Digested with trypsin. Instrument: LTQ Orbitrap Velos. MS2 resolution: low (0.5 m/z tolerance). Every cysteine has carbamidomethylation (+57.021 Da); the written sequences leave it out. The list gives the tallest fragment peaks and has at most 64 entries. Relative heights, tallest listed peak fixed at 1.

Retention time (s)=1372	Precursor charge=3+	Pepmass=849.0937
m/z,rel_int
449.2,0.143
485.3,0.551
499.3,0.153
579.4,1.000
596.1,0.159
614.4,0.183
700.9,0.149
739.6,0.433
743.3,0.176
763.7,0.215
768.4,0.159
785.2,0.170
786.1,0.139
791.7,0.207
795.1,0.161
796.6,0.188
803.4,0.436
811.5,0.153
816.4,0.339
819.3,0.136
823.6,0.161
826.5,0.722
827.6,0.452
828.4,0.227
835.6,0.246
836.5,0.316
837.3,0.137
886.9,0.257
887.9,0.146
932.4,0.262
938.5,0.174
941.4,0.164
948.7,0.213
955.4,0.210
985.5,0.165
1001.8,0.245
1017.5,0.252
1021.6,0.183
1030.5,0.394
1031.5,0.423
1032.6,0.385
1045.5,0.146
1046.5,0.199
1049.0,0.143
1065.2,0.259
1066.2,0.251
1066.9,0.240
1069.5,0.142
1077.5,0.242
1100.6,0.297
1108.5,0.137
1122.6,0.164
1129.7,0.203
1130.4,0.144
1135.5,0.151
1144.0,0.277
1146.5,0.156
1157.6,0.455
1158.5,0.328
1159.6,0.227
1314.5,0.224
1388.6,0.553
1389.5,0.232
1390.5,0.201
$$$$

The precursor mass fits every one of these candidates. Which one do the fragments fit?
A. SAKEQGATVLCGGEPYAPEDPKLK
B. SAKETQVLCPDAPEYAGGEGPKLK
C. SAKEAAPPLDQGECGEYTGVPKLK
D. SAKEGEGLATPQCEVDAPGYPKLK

Option: A; peptide: SAKEQGATVLCGGEPYAPEDPKLK. Compare the matched b and y ions: 16 for A, 8 for B, 6 for C and 7 for D.

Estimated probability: 99%
Assigned peaks: 485.3 (y4); 826.5 (y7); 1157.6 (y10); 579.4 (y10^2+); 700.9 (y13^2+); 886.9 (y16^2+); 1001.8 (y19^2+); 1130.4 (y21^2+); 796.6 (y22^3+); 985.5 (b10); 1388.6 (b14); 743.3 (b15^2+); 1031.5 (b20^2+); 1144.0 (b22^2+); 827.6 (y7 isotope); 1158.5 (y10 isotope); 1389.5 (b14 isotope)